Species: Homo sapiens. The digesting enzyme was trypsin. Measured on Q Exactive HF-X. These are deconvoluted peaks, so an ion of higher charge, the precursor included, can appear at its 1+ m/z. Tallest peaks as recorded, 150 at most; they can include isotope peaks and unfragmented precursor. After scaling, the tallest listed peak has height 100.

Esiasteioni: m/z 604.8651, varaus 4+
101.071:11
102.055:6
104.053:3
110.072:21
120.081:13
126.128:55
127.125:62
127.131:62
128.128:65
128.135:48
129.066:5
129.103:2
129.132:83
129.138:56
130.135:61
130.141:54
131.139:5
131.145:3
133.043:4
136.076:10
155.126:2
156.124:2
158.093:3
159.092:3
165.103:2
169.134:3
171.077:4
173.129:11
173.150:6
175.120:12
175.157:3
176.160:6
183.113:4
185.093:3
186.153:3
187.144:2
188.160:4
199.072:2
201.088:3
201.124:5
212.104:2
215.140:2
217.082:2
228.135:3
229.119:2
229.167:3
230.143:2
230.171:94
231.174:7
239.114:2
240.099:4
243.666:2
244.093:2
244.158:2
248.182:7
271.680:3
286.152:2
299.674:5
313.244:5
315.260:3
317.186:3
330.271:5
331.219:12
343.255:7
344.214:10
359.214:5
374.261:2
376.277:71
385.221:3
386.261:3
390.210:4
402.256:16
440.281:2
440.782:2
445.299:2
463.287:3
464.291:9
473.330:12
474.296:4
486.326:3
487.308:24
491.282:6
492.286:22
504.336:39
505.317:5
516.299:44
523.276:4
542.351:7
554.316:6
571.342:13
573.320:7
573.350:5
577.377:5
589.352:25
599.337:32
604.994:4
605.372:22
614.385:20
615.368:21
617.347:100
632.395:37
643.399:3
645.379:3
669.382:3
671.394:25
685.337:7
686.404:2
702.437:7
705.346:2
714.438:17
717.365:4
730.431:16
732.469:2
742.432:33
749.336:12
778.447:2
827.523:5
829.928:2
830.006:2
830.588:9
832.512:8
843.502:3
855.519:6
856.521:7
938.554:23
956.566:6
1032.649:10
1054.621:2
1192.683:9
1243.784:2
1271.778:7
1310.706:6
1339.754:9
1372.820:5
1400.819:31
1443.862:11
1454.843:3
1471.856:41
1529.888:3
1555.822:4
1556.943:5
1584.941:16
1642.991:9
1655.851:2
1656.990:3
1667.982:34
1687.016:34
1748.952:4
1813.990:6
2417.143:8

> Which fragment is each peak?
m/z 101.07: Imm-Q
m/z 102.06: Imm-E
m/z 126.13: reporter ion
m/z 127.13: reporter ion
m/z 127.13: reporter ion
m/z 128.13: reporter ion
m/z 128.14: reporter ion
m/z 129.13: reporter ion
m/z 129.14: reporter ion
m/z 130.14: reporter ion
m/z 130.14: reporter ion
m/z 131.14: reporter ion
m/z 131.15: reporter ion
m/z 173.13: int(TV-CO)
m/z 183.11: int(TV-H2O)
m/z 185.09: int(PS)
m/z 187.14: int(TL-CO)
m/z 201.09: int(EA)
m/z 201.12: int(TV)
m/z 215.14: int(TL)
m/z 228.14: int(VQ)
m/z 230.17: intact tag
m/z 231.17: intact tag isotope
m/z 244.16: y(2)-NH3++
m/z 331.22: b(1)+
m/z 374.26: a(2)+
m/z 376.28: y(1)+
m/z 402.26: b(2)+
m/z 445.30: int(SK[TMT6plex])
m/z 486.33: y(2)-H2O+
m/z 487.31: y(2)-NH3+
m/z 504.34: y(2)+
m/z 516.30: b(3)+
m/z 542.35: int(PSK[TMT6plex])
m/z 589.35: a(4)+
m/z 599.34: b(4)-H2O+
m/z 614.39: y(3)-H2O+
m/z 615.37: y(3)-NH3+
m/z 617.35: b(4)+
m/z 632.40: y(3)+
m/z 645.38: int(SK[TMT6plex]EA)
m/z 671.39: int(PSK[TMT6plex]E)
m/z 702.44: a(5)+
m/z 714.44: y(4)-NH3+
m/z 730.43: b(5)+
m/z 742.43: int(PSK[TMT6plex]EA)
m/z 832.51: y(5)+
m/z 843.50: b(12)++
m/z 855.52: int(PSK[TMT6plex]EAI)
m/z 1243.78: a(8)+
m/z 1271.78: b(8)+
m/z 1372.82: a(9)+
m/z 1400.82: b(9)+
m/z 1443.86: a(10)+
m/z 1454.84: b(10)-NH3+
m/z 1471.86: b(10)+
m/z 1556.94: a(11)+
m/z 1584.94: b(11)+
m/z 1667.98: b(12)-H2O+
m/z 1687.02: y(11)+

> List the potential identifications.
[TMT6plex]-TANTLPSK[TMT6plex]EAITVQQK[TMT6plex]
Chance of being right: 0.99